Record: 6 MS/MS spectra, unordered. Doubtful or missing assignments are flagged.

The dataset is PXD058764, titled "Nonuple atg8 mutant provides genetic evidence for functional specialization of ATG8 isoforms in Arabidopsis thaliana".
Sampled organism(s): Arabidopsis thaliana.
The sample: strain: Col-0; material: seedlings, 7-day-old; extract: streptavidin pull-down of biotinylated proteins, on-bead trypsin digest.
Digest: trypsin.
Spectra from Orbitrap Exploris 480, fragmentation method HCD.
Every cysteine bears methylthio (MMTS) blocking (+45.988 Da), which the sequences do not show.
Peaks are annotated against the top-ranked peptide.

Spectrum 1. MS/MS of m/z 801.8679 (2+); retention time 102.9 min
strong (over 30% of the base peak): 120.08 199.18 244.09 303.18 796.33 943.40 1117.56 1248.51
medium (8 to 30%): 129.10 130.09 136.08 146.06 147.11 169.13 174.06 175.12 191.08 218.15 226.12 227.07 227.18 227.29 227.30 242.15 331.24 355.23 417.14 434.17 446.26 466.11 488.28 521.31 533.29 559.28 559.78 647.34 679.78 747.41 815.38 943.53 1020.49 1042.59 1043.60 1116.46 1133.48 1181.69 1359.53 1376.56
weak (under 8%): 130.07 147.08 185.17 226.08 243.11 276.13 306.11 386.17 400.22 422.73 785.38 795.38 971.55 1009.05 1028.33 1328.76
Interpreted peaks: 120.08 = imm. F | 129.10 = y1-H2O | 130.09 = y1-NH3 | 147.11 = y1 | 199.18 = a2 | 218.15 = y2 | 227.18 = b2 | 242.15 = int IQ | 244.09 = int QD | 306.11 = int DW(+3.99) | 331.24 = y3 | 355.23 = b3 | 434.17 = int QDW(+3.99) | 446.26 = y4 | 466.11 = int CNSD | 533.29 = y5 | 647.34 = y6 | 679.78 = y11-H2O(2+) | 796.33 = y7 | 943.40 = y8 | 1116.46 = y9-NH3 | 1133.48 = y9 | 1248.51 = y10 | 1359.53 = y11-NH3 | 1376.56 = y11
Ranking:
* LIQDW(+3.99)FCNSDIAK: 0.90
Monoisotopic mass: 1601.7218 Da; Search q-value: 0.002; Order not fixed by the main ion series: none

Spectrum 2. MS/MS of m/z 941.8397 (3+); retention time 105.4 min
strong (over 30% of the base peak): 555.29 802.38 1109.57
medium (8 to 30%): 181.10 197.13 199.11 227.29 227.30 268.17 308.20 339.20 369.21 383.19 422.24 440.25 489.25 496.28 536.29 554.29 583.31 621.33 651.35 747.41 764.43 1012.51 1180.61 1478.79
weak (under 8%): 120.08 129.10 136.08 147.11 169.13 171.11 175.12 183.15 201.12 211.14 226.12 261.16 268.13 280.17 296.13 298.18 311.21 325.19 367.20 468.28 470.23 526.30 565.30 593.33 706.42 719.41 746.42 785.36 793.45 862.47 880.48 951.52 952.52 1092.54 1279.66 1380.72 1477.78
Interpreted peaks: 129.10 = y1-H2O | 147.11 = y1 | 169.13 = a2 | 171.11 = int VA | 181.10 = int PT-H2O | 183.15 = int PI-CO | 197.13 = b2 | 199.11 = int PT | 201.12 = int IS | 211.14 = int PI | 261.16 = y2 | 268.17 = b3 | 280.17 = int ISP-H2O | 298.18 = int ISP | 308.20 = int PIP | 311.21 = a4 | 325.19 = int NPI | 339.20 = b4 | 369.21 = int PTVA | 383.19 = int PVAD | 422.24 = b5-H2O | 440.25 = b5 | 489.25 = y4 | 496.28 = int PVADI | 526.30 = a6 | 536.29 = b6-H2O | 554.29 = b6 | 555.29 = y10(2+) | 583.31 = int PVADIS | 593.33 = int PIPVAD | 621.33 = int PPIPSE | 651.35 = b7 | 746.42 = b8-H2O | 747.41 = b8-NH3 | 764.43 = b8 | 785.36 = y7-NH3 | 802.38 = y7 | 1012.51 = y9 | 1092.54 = y10-NH3 | 1109.57 = y10 | 1180.61 = y11 | 1380.72 = y13 | 1477.78 = y14 | 1478.79 = y14+i
Ranking:
* (+26.02)-IGAATNPIPVADISPTVAPPIPSEPMNK: 0.90
Monoisotopic mass: 2822.4888 Da; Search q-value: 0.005; Order not fixed by the main ion series: I1-G2, P9-S14, T16-V17, P20-I21, P22-E24, P25-M26

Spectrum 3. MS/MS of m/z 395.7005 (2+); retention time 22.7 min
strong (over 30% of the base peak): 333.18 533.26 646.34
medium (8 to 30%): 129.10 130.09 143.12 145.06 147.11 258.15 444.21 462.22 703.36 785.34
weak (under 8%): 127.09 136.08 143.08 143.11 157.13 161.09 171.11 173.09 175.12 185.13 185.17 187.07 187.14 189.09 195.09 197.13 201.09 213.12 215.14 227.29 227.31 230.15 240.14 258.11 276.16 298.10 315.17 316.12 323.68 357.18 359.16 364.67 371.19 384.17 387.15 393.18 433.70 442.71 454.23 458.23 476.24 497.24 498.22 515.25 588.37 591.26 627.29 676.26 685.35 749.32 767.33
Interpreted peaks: 129.10 = y1-H2O | 130.09 = y1-NH3 | 143.12 = int LG-CO | 145.06 = b2 | 147.11 = y1 | 171.11 = int LG | 173.09 = int SP(+15.99)-CO | 201.09 = int SP(+15.99) | 230.15 = a3 | 240.14 = b3-H2O | 258.11 = int GSP(+15.99) | 258.15 = b3 | 276.16 = y2 | 315.17 = b4 | 323.68 = y6(2+) | 371.19 = y3-H2O | 387.15 = int GSP(+15.99)E | 458.23 = y4-H2O | 476.24 = y4 | 497.24 = b6-H2O | 515.25 = b6 | 533.26 = y5 | 646.34 = y6
Ranking:
* GSLGSP(+15.99)EK: 0.70

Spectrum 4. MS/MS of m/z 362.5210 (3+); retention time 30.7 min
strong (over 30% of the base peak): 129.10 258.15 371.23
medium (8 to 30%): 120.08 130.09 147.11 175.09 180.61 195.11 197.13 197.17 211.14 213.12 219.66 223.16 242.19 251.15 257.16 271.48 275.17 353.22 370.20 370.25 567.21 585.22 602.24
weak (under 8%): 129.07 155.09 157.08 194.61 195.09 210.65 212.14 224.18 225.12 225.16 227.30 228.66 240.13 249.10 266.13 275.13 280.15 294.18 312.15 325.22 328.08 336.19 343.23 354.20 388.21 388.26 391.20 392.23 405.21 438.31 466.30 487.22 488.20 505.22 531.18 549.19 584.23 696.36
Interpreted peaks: 129.10 = y1-H2O | 130.09 = y1-NH3 | 147.11 = y1 | 224.18 = b2-H2O | 225.16 = b2-NH3 | 242.19 = b2 | 257.16 = y2-H2O | 258.15 = y2-NH3 | 275.17 = y2 | 328.08 = int D(-18.01)DD | 343.23 = a3 | 353.22 = b3-H2O | 354.20 = b3-NH3 | 371.23 = b3 | 466.30 = b4-H2O | 487.22 = y4-H2O | 488.20 = y4-NH3 | 505.22 = y4 | 584.23 = y5-H2O | 585.22 = y5-NH3 | 602.24 = y5 | 696.36 = b6
Ranking:
* KLEID(-18.01)DDQK: 0.80
* KLEIDD(-18.01)DQK: 0.05
The peaks do not settle the modification site.

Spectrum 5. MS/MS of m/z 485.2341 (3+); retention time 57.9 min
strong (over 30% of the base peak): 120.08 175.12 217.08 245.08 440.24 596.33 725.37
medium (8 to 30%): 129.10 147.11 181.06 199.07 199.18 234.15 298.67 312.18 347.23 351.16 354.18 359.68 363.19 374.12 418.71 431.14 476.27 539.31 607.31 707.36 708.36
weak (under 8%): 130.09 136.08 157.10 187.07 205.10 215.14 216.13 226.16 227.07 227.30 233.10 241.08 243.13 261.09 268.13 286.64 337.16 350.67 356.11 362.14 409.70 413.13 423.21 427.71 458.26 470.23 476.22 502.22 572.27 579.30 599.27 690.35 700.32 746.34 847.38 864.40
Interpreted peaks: 120.08 = imm. F | 129.10 = y1-H2O | 130.09 = y1-NH3 | 147.11 = y1 | 216.13 = y2-H2O | 226.16 = b2 | 234.15 = y2 | 347.23 = y3 | 356.11 = int EDE-H2O | 362.14 = int TME | 374.12 = int EDE | 458.26 = y4-H2O | 470.23 = b4 | 476.27 = y4 | 502.22 = int KEDE | 599.27 = b5 | 607.31 = y5 | 690.35 = y6-H2O | 708.36 = y6 | 746.34 = b6 | 847.38 = b7
Ranking:
* PKEDEFTMELSK: 0.99
Monoisotopic mass: 1452.6806 Da; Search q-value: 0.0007; Order not fixed by the main ion series: P1-K2, E3-D4

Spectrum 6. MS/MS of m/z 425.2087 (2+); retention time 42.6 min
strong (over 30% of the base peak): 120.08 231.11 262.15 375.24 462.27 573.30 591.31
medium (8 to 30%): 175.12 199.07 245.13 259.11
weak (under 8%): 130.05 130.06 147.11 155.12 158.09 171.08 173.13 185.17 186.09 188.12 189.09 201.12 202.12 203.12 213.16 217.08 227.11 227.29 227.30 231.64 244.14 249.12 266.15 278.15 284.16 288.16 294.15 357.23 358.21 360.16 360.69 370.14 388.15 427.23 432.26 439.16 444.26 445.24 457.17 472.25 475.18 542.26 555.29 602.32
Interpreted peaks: 120.08 = imm. F | 158.09 = y1-NH3 | 171.08 = int E(-18.01)S-CO | 173.13 = int SI-CO | 175.12 = y1 | 199.07 = int E(-18.01)S | 201.12 = int SI | 231.64 = y4(2+) | 244.14 = y2-H2O | 245.13 = y2-NH3 | 249.12 = a2 | 259.11 = b2-H2O | 262.15 = y2 | 278.15 = y5-H2O(2+) | 288.16 = int SIS | 357.23 = y3-H2O | 358.21 = y3-NH3 | 360.16 = a3 | 360.69 = y6(2+) | 370.14 = b3-H2O | 375.24 = y3 | 388.15 = b3 | 444.26 = y4-H2O | 445.24 = y4-NH3 | 457.17 = b4-H2O | 462.27 = y4 | 475.18 = b4 | 555.29 = y5-H2O | 573.30 = y5
Ranking:
* EFE(-18.01)SISR: 0.90
Monoisotopic mass: 848.4028 Da; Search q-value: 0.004; Order not fixed by the main ion series: none